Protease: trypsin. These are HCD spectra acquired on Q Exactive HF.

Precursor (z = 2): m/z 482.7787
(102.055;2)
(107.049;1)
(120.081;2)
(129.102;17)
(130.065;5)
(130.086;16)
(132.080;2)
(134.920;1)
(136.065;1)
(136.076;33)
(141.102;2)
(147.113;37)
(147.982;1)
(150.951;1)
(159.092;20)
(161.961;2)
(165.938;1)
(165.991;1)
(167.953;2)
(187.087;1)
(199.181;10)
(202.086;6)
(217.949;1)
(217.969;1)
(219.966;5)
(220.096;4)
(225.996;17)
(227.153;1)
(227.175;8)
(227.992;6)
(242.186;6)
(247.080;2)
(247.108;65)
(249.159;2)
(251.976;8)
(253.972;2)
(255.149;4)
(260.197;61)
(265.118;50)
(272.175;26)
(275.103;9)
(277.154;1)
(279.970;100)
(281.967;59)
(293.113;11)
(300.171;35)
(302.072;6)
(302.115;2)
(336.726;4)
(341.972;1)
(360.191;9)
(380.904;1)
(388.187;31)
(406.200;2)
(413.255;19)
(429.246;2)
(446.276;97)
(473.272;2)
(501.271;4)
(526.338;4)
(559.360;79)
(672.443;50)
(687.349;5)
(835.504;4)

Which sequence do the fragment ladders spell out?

Since the precursor at m/z 482.7787 has charge 2+, its neutral mass is 963.543 Da.

y series read C-terminus first; origin at water plus a proton (19.018):
y1 147.113: +128.095 = K
y2 260.197: +113.084 = L/I
y3 446.276: +186.079 = W
y4 559.360: +113.084 = L/I
y5 672.443: +113.083 = L/I
y6 835.504: +163.061 = Y
Spacing between the final y ion and MH+: 129.05 = E

b-ion series, N-terminus onward, starting at 1.007 (a proton):
b2 293.113: +292.106 = possibly E + Y (order not shown)
b3 406.200: +113.087 = L/I

The peptide in the match is EYLLWLK, at 963.543 Da by calculation. Caveat: nothing in these steps tells L from I.

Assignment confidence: 0.99
Fragment annotation: 446.276: y3 | 559.360: y4 | 260.197: y2 | 672.443: y5 | 265.118: a2 | 147.113: y1 | 300.171: int LW | 136.076: imm(Y) | 388.187: b3-H2O | 272.175: int LW-CO | 159.092: imm(W) | 413.255: int LLW | 129.102: y1-H2O | 130.086: y1-NH3 | 293.113: b2 | 199.181: int LL-CO | 275.103: b2-H2O | 227.175: int LL | 242.186: y2-H2O | 687.349: b5-H2O | 501.271: b4-H2O | 526.338: int LLWL | 835.504: y6 | 336.726: y5++ | 102.055: a1 | 249.159: int YL-CO | 406.200: b3 | 429.246: y3-NH3 | 277.154: int YL